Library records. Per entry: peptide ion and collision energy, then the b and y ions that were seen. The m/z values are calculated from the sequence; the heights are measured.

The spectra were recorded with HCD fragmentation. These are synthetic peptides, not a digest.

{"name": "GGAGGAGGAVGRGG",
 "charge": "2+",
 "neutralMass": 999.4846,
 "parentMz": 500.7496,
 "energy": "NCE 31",
 "data": [[115.050, 0.031, "b2"], [133.061, 0.008, "y2"], [186.087, 0.152, "b3"], [243.109, 0.136, "b4"], [287.159, 0.007, "y7^2+"], [289.162, 0.021, "y3"], [300.130, 0.163, "b5"], [315.670, 0.009, "y8^2+"], [346.183, 0.283, "y4"], [351.188, 0.026, "y9^2+"], [371.167, 0.151, "b6"], [379.699, 0.015, "y10^2+"], [408.210, 0.052, "y11^2+"], [434.723, 0.025, "b12^2+"], [443.728, 0.028, "y12^2+"], [445.252, 0.263, "y5"], [463.234, 0.012, "b13^2+"], [472.239, 0.007, "y13^2+"], [485.210, 0.015, "b8"], [516.289, 0.117, "y6"], [556.247, 0.013, "b9"], [573.310, 0.265, "y7"], [630.332, 1.000, "y8"], [655.316, 0.010, "b10"], [701.369, 0.256, "y9"], [758.390, 0.271, "y10"], [815.412, 0.240, "y11"], [886.449, 0.012, "y12"]]}

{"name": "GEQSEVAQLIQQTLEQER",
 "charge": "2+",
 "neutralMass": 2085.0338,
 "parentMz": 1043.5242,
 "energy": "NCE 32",
 "data": [[175.119, 0.224, "y1"], [432.220, 0.227, "y3"], [561.263, 0.242, "y4"], [674.347, 0.212, "y5"], [775.394, 0.283, "y6"], [903.453, 0.449, "y7"], [1031.512, 0.707, "y8"], [1144.596, 1.000, "y9"], [1257.680, 0.569, "y10"], [1385.738, 0.612, "y11"], [1456.775, 0.936, "y12"], [1555.844, 0.323, "y13"]]}

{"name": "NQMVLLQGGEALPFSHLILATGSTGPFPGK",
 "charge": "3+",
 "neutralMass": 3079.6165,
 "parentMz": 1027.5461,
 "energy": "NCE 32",
 "data": [[147.113, 0.067, "y1"], [204.134, 0.084, "y2"], [243.109, 1.000, "b2"], [301.187, 0.573, "y3"], [374.149, 0.706, "b3"], [473.218, 0.373, "b4"], [545.308, 0.047, "y5"], [586.302, 0.207, "b5"], [602.330, 0.156, "y6"], [699.386, 0.058, "b6"], [703.377, 0.065, "y7"], [790.409, 0.039, "y8"], [847.431, 0.091, "y9"], [913.994, 0.132, "y18^2+"], [941.487, 0.044, "b9"], [948.479, 0.150, "y10"], [1019.516, 0.199, "y11"], [1070.530, 0.033, "b10"], [1127.597, 0.118, "y23^2+"], [1132.600, 0.186, "y12"], [1146.115, 0.122, "b22^2+"], [1245.684, 0.130, "y13"], [1248.168, 0.042, "y25^2+"], [1351.704, 0.036, "b13"], [1358.768, 0.058, "y14"], [1495.827, 0.040, "y15"], [1826.980, 0.108, "y18"]]}

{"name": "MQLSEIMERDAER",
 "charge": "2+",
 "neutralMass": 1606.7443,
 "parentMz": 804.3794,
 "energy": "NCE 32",
 "data": [[175.119, 0.769, "y1"], [260.106, 0.919, "b2"], [373.190, 0.173, "b3"], [375.199, 1.000, "y3"], [460.222, 0.033, "b4"], [490.226, 0.167, "y4"], [510.251, 0.281, "y8^2+"], [589.265, 0.052, "b5"], [618.288, 0.053, "y10^2+"], [646.327, 0.105, "y5"], [674.830, 0.079, "y11^2+"], [702.349, 0.037, "b6"], [738.859, 0.094, "y12^2+"], [775.369, 0.048, "y6"], [833.390, 0.036, "b7"], [906.410, 0.044, "y7"], [1019.494, 0.035, "y8"], [1118.533, 0.036, "b9"], [1233.560, 0.755, "b10"], [1235.568, 0.047, "y10"], [1433.640, 0.243, "b12"]]}